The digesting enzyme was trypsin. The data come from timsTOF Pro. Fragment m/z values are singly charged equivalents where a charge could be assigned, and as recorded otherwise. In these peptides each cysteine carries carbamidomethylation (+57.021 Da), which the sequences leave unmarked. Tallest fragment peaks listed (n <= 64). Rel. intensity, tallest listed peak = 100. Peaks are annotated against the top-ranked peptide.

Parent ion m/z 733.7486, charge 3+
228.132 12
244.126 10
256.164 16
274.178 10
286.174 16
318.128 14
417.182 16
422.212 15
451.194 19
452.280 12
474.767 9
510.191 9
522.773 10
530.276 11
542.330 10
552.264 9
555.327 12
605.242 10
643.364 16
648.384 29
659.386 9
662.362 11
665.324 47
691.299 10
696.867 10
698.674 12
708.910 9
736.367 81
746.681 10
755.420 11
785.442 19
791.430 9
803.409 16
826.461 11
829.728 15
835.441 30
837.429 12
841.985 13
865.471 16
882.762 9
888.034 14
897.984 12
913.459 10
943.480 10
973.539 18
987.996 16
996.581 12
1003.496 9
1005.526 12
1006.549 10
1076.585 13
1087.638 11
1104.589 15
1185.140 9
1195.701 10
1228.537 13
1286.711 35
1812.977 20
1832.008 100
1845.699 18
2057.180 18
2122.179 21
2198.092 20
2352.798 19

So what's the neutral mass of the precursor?
Computed: 2198.224 Da. Method: (m/z − 1.00728) × 3.

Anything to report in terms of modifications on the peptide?
None.

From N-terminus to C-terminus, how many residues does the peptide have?
The peptide has 22 residues.

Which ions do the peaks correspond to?
256.164  b3+
286.174  int. ATL
318.128  int. TTD
451.194  y4+
452.280  b5-H2O+
474.767  y9++
530.276  y11-NH3++
665.324  y6+
736.367  y7+
785.442  b8+
835.441  y8+
865.471  y17++
1005.526  y10+
1076.585  y11+
1286.711  y13+
1812.977  y18-H2O+
2057.180  y20+

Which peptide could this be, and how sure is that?
AALITTDVKPIAGLVATLSGCK - firm, 99%

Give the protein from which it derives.
Carboxylesterase 1D (Ces1d, Q8VCT4), residues 253 to 274.